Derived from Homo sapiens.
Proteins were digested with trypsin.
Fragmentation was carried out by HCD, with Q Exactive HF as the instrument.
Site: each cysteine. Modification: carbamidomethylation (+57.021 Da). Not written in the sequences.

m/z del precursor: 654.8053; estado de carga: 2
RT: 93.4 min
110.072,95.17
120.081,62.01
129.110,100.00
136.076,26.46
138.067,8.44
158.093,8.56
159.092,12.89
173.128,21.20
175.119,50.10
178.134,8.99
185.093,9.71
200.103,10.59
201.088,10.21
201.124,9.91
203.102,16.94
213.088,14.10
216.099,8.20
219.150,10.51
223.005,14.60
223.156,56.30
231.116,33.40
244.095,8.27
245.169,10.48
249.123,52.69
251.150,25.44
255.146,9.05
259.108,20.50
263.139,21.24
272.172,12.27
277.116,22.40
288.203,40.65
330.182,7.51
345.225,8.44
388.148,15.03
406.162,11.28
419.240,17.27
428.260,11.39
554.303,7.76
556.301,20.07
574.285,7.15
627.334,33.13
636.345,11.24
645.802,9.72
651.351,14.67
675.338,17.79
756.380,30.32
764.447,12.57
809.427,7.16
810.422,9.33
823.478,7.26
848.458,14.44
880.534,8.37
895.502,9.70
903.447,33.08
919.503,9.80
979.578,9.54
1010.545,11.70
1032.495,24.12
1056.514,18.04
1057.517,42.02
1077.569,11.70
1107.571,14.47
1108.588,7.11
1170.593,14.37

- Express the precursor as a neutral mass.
  It comes to 1307.596 Da, via (m/z − 1.00728) × 2.

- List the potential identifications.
  1. EFEFEAHRPF: confident, 99%

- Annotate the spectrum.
  110.072 (immonium H); 120.081 (immonium F); 249.123 (a2); 259.108 (b2-H2O); 263.139 (y2); 277.116 (b2); 388.148 (b3-H2O); 406.162 (b3); 419.240 (y3); 556.301 (y4); 627.334 (y5); 645.802 (p-H2O^2+); 756.380 (y6); 903.447 (y7); 1032.495 (y8)